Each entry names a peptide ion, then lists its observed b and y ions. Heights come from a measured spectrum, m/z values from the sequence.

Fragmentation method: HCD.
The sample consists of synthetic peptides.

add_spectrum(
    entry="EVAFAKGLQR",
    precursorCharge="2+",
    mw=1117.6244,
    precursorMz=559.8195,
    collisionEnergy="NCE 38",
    ions={175.119: (100, "y1"), 229.118: (34, "b2"), 300.155: (19, "b3"), 410.245: (12, "y7++"), 445.764: (38, "y8++"), 473.283: (53, "y4"), 601.378: (41, "y5"), 672.415: (57, "y6"), 819.484: (34, "y7"), 890.521: (43, "y8")}
)

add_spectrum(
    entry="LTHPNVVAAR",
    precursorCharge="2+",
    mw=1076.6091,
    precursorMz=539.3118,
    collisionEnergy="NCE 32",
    ions={175.119: (4, "y1"), 215.139: (2, "b2"), 246.156: (1, "y2"), 317.193: (2, "y3"), 352.198: (18, "b3"), 363.716: (10, "y7++"), 416.262: (3, "y4"), 432.246: (33, "y8++"), 482.770: (5, "y9++"), 515.330: (3, "y5"), 563.294: (1, "b5"), 629.373: (7, "y6"), 662.362: (1, "b6"), 726.426: (100, "y7"), 761.430: (1, "b7"), 832.468: (1, "b8"), 863.485: (6, "y8"), 903.505: (1, "b9"), 964.532: (1, "y9")}
)

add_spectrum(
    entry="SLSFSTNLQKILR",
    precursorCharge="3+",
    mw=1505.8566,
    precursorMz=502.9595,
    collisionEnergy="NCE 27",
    ions={175.119: (2, "y1"), 201.123: (16, "b2"), 265.195: (1, "y4++"), 288.155: (2, "b3"), 288.203: (2, "y2"), 385.766: (1, "y6++"), 401.287: (2, "y3"), 442.787: (1, "y7++"), 493.311: (5, "y8++"), 529.382: (2, "y4"), 536.827: (24, "y9++"), 610.362: (17, "y10++"), 653.878: (100, "y11++"), 657.441: (4, "y5"), 710.420: (1, "y12++"), 770.525: (2, "y6"), 884.568: (2, "y7"), 985.615: (2, "y8"), 1072.647: (3, "y9")}
)

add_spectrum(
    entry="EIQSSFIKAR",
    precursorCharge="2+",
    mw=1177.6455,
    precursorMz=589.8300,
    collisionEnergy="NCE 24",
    ions={175.119: (8, "y1"), 243.134: (23, "b2"), 246.156: (14, "y2"), 361.221: (1, "y6++"), 371.193: (21, "b3"), 374.251: (21, "y3"), 404.737: (7, "y7++"), 458.225: (6, "b4"), 468.767: (100, "y8++"), 487.335: (16, "y4"), 525.309: (25, "y9++"), 545.257: (3, "b5"), 634.404: (26, "y5"), 692.325: (3, "b6"), 721.436: (29, "y6"), 805.409: (3, "b7"), 808.468: (74, "y7"), 936.526: (55, "y8"), 1004.541: (3, "b9")}
)